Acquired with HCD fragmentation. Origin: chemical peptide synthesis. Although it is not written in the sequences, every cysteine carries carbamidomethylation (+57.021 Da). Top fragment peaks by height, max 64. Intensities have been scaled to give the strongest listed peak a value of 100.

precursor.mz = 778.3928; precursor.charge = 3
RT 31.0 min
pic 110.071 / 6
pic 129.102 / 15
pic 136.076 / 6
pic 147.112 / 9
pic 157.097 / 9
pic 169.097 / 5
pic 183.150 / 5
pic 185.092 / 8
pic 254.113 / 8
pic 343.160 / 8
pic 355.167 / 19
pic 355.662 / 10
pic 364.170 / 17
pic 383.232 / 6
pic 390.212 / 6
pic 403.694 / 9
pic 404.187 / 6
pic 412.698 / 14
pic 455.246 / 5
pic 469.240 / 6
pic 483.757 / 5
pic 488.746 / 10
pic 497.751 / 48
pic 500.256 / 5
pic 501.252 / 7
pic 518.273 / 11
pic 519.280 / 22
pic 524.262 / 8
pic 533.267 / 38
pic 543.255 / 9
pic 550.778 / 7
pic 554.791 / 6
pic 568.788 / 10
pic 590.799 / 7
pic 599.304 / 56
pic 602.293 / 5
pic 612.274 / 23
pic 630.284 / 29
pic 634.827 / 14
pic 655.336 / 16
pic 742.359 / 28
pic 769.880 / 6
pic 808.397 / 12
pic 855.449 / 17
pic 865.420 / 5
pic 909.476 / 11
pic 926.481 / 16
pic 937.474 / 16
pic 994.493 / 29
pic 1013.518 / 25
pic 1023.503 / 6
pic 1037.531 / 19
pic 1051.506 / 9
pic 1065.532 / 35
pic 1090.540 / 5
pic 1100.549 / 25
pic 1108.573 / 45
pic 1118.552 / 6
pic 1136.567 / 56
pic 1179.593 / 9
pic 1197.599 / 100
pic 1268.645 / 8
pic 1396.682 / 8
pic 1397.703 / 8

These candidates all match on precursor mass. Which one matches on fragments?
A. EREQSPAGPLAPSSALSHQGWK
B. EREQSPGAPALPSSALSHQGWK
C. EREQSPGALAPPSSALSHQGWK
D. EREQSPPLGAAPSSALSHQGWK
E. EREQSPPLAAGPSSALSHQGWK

D fits best.

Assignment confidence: 0.99
Fragment annotation: 147.112 y1; 390.212 y3; 518.273 y4; 655.336 y5; 742.359 y6; 855.449 y7; 926.481 y8; 1013.518 y9; 1100.549 y10; 550.778 y10^2; 1197.599 y11; 599.304 y11^2; 1268.645 y12; 634.827 y12^2; 1396.682 y14; 543.255 b4; 630.284 b5; 364.170 b6^2; 412.698 b7^2; 937.474 b8; 469.240 b8^2; 994.493 b9; 497.751 b9^2; 1065.532 b10; 533.267 b10^2; 1136.567 b11; 568.788 b11^2; 129.102 y1-H2O; 501.252 y4-NH3; 1179.593 y11-H2O; 590.799 y11-NH3^2; 612.274 b5-H2O; 355.167 b6-H2O^2; 355.662 b6-NH3^2; 403.694 b7-H2O^2; 404.187 b7-NH3^2; 488.746 b9-H2O^2; 524.262 b10-H2O^2; 1118.552 b11-H2O; 602.293 a5; 909.476 a8; 1037.531 a10; 1108.573 a11; 157.097 internal SP-CO; 169.097 internal AP; 185.092 internal SP; 343.160 internal APSS; 110.071 H immonium